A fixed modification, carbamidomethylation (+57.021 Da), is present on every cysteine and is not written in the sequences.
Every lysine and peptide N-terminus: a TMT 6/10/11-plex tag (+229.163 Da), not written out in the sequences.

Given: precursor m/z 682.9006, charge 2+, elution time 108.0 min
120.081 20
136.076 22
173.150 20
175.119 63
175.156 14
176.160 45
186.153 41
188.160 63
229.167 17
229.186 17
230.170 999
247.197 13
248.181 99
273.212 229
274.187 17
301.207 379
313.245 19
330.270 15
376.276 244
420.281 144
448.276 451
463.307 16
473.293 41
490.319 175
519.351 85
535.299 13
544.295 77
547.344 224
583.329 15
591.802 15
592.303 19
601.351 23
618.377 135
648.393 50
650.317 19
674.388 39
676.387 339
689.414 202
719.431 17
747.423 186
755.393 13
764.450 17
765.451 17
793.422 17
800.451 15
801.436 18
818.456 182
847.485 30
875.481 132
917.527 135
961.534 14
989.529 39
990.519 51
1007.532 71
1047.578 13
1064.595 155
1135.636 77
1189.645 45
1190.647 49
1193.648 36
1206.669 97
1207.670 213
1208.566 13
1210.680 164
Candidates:
1) AFVEAQNK [0.99]
PTMs: only the fixed ones
Formula: C56[13C]8H103N13[15N]2O17
Calculated mass: 1363.7865 Da
Precursor error: +0.1 ppm
Matched intensity: 75%
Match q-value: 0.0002
Protein: Prolyl endopeptidase (PREP, P48147)
Residues: 41-48
Precursor neutral mass: 1363.787 Da
Order not shown by the fragments: none
Ions assigned: 376.276 -> y1 | 490.319 -> y2 | 618.377 -> y3 | 689.414 -> y4 | 818.456 -> y5 | 917.527 -> y6 | 1064.595 -> y7 | 301.207 -> b1 | 448.276 -> b2 | 547.344 -> b3 | 676.387 -> b4 | 747.423 -> b5 | 875.481 -> b6 | 989.529 -> b7 | 473.293 -> y2-NH3 | 601.351 -> y3-NH3 | 800.451 -> y5-H2O | 801.436 -> y5-NH3 | 273.212 -> a1 | 420.281 -> a2 | 519.351 -> a3 | 648.393 -> a4 | 719.431 -> a5 | 847.485 -> a6 | 961.534 -> a7 | 674.388 -> precursor-NH3++ | 120.081 -> imm. F | 230.170 -> intact tag

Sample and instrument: Origin (species): Homo sapiens. Recorded for this sample: material: lung tissue; clinical group: never-smoker lung adenocarcinoma without EGFR or ALK alteration; extract: tryptic peptides, high-pH reversed-phase fraction, global proteome; fraction: 4. The peptides result from digestion with trypsin. Measured on Q Exactive (HCD).